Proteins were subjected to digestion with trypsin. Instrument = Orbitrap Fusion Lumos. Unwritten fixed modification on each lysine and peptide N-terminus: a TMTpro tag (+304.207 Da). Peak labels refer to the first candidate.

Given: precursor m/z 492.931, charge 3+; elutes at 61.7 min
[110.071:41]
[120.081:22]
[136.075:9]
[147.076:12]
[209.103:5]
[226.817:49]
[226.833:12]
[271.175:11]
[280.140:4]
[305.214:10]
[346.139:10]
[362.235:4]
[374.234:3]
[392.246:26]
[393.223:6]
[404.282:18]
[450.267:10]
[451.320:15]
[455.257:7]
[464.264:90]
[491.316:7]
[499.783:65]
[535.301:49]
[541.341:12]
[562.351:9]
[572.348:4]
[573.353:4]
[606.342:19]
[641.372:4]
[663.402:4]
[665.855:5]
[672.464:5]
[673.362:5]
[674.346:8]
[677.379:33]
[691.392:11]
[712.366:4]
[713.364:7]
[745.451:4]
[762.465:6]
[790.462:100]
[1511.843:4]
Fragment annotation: 110.071 = imm. H | 120.081 = imm. F | 147.076 = y1 | 209.103 = internal HA | 280.140 = internal HAA | 305.214 = cleaved tag | 392.246 = b1 | 393.223 = internal ALHA | 455.257 = b6-H2O^2 | 464.264 = b6^2 | 491.316 = b2 | 499.783 = b7^2 | 535.301 = b8^2 | 606.342 = b3 | 665.855 = b10^2 | 677.379 = b4 | 762.465 = a5 | 790.462 = b5
Top hit: SVDALHAAFNQ
P(correct): 99%
Modifications: only the fixed ones
Elemental formula: C59[13C]7H102N16[15N]2O20
Order taken from the database: F9-N10